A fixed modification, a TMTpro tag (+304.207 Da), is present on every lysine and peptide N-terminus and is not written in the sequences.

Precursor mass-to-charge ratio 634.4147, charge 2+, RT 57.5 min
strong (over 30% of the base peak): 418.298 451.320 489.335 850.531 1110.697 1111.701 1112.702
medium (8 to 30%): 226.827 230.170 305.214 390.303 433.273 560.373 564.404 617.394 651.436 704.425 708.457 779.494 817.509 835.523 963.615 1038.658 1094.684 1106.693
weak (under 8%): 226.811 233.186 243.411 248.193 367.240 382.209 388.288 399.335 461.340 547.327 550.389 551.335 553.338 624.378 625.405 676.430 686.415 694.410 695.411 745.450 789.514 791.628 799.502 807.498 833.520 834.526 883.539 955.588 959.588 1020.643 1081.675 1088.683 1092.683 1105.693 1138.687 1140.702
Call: LAAGSLK 0.99
Formula: C45[13C]14H104N10[15N]4O15 | Precursor error: -0.6 ppm | Matched intensity: 47% | Bond coverage: 6 of 6 | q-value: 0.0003 | Precursor neutral mass: 1266.815 Da
Peak labels: whole tag = 305.214, a1 = 390.303, b1 = 418.298, y1 = 451.320, a2 = 461.340, b2 = 489.335, b3 = 560.373, y2 = 564.404, b4 = 617.394, precursor-H2O 2+ = 625.405, y3 = 651.436, a5 = 676.430, b5-H2O = 686.415, b5 = 704.425, y4 = 708.457, y5 = 779.494, a6 = 789.514, b6-H2O = 799.502, b6 = 817.509, y6 = 850.531

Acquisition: Proteins were digested with trypsin. The instrument used was Orbitrap Fusion Lumos.